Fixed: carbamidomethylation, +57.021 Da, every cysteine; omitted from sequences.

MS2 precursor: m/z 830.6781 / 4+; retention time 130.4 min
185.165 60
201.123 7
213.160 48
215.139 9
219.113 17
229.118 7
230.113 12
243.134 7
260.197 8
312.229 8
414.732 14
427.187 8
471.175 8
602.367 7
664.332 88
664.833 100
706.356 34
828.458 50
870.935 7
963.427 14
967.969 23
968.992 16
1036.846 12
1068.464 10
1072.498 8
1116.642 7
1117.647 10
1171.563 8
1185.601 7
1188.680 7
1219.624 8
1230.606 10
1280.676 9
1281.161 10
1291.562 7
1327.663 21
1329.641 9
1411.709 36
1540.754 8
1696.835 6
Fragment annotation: y5 at 602.367 | y7 at 828.458 | y7++ at 414.732 | y10 at 1185.601 | y12 at 1411.709 | y12++ at 706.356 | y13 at 1540.754 | y15++ at 870.935 | y17++ at 968.992 | y22++ at 1280.676 | b2 at 213.160 | b3 at 312.229 | a2 at 185.165 | internal VT at 201.123 | internal EL-CO at 215.139 | internal VE at 229.118 | internal EL at 243.134 | internal EPED at 471.175
Candidate sequences:
  LVVSNSCPLYHLPVTVEPEDELPEGLKER | 90%
Modifications: only the fixed ones
Elemental formula: C147H235N37O48S
Precursor mass error: +0.8 ppm
Explained intensity: 46%
Bonds covered: 10 of 28
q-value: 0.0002
Precursor neutral mass: 3318.683 Da
Residues the ladder does not order: L1-V2, S4-C7, P8-L12, P13-V14, T15-V16, P18-E19, D20-L22, P23-E24, G25-R29

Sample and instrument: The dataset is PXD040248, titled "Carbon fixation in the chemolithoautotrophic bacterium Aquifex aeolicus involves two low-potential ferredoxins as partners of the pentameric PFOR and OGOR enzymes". The sample was sourced from Aquifex aeolicus. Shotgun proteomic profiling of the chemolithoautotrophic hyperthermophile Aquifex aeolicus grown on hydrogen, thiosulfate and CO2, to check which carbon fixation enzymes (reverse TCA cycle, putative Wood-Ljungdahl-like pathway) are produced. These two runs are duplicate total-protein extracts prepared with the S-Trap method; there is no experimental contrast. The sample: strain: VF5; material: cells; medium: SME mineral medium with thiosulfate under H2/CO2; time: late exponential phase; extract: total protein extract (5% SDS), S-Trap digestion. Proteolytic enzyme: trypsin. Precursors were fragmented using HCD; instrument: Q Exactive.